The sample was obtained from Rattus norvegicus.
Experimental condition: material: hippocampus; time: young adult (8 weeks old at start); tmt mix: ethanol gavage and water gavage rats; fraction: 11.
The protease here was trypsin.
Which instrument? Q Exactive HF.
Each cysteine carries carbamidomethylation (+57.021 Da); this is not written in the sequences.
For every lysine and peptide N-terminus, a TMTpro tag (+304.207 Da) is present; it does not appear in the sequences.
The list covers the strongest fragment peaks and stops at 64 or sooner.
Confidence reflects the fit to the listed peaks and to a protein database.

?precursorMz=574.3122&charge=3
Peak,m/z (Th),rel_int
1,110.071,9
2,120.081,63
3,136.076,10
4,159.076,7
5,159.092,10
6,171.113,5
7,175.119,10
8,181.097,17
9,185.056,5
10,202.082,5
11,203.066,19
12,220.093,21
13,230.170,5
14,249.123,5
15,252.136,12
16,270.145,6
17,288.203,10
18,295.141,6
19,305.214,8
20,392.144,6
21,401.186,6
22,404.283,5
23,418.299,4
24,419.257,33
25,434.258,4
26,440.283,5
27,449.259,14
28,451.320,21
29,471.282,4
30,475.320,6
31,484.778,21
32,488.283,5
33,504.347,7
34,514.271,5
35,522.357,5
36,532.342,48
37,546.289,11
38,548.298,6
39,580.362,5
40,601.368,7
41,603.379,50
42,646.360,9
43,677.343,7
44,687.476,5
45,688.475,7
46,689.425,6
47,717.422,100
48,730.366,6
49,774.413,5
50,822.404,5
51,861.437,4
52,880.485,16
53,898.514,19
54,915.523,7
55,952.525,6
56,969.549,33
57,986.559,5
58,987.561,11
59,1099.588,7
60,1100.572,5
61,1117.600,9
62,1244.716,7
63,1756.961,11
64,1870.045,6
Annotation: y2 +SN = 220.093, b1 +N = 419.257, b2 +I = 532.342, b3 +A = 603.379, b4 +N = 717.422, b6 +PT = 915.523, b7 +A = 986.559, b8 +M = 1117.600, y2-18 = 202.082, y2-17 = 203.066, b8-18 = 1099.588, b8-17 = 1100.572, a2 = 504.347, a4 = 689.425, int SA = 159.076, int PTA-18 = 252.136, int PTA = 270.145, int PTAM = 401.186, int PTAML = 514.271, whole tag = 305.214
Putative peptide: NIANPTAMLLSASN
Confidence: confident, 99%
Modified residues: only the fixed ones
Cleavages seen: 8 of 13
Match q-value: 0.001
Precursor neutral mass: 1719.915 Da